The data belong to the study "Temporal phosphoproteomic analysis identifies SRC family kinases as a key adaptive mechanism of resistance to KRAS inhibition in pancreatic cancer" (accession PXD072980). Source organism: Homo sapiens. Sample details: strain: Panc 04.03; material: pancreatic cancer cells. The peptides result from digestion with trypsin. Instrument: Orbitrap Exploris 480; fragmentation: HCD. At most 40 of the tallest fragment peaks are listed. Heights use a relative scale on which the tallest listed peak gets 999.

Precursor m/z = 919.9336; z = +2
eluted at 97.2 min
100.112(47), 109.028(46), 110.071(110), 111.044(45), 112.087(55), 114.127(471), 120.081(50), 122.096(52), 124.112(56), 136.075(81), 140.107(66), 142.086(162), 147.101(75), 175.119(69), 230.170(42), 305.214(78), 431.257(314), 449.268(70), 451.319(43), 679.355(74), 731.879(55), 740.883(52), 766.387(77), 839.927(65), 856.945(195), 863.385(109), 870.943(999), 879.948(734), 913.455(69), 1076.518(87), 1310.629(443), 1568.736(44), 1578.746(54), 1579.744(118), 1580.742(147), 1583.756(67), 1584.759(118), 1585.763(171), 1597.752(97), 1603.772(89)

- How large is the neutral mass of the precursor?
  1837.853 Da, where the mass equals 2 times (m/z − 1.00728).

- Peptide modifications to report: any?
  Yes, it carries a TMTpro tag on the N-terminus and phosphorylation on S2.

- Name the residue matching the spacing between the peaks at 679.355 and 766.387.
  Gap of 87.032 observed, consistent with residue mass 87.032 for serine (S).

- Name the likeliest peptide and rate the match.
  [TMTpro]-GS[Phospho]PHYFSPFRPY
Confidence in the match: confident, 99%

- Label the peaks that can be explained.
  y_5 = 679.355 | y_6 = 766.387 | y_7 = 913.455 | y_8 = 1076.518 | y_10 = 1310.629 | b_2-H3PO4 = 431.257 | b_10-H3PO4++ = 731.879 | prec-H3PO4++ = 870.943 | imm(H) = 110.071 | imm(R-NH3) = 112.087 | imm(F) = 120.081 | imm(Y) = 136.075 | whole tag = 305.214

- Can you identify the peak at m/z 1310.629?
  m/z 1310.629 represents y_10, namely the last 10 residues (PHYFSPFRPY), charge 1+.

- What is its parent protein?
  Serine/arginine-rich splicing factor 9 (SRSF9, Q13242), residues 210 to 221.

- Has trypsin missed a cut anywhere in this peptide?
  Missed sites: 0.

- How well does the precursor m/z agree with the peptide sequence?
  Referenced to the computed m/z of 919.9330, the error is +0.7 ppm.